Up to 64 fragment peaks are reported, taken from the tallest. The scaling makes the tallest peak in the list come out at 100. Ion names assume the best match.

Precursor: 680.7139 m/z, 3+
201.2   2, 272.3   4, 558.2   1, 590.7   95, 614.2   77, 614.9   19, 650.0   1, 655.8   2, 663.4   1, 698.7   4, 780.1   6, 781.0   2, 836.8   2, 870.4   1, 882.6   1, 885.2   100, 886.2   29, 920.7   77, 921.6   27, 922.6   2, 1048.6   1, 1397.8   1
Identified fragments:
201.2  b2
272.3  b3
590.7  y16^3+
614.2  y17^3+
698.7  y13^2+
780.1  y14^2+
836.8  y15^2+
885.2  y16^2+
920.7  y8 or y17^2+
1048.6  y10
Call: SIAPIYPHLAGQQAAYIVK [strong, 90%]
Theoretical neutral mass: 2039.1204 Da; Precursor error: -0.3 ppm; Bonds covered: 6 of 18; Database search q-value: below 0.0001; Observed mass: 2039.120 Da; Order taken from the database: S1-I2, P7-L9, A10-K19

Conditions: The study covers Bathymodiolus thermophilus and Bathymodiolus azoricus. Recorded for this sample: material: gill tissue. Peptides were produced with trypsin as the protease. Fragment m/z values are accurate only to about 0.5.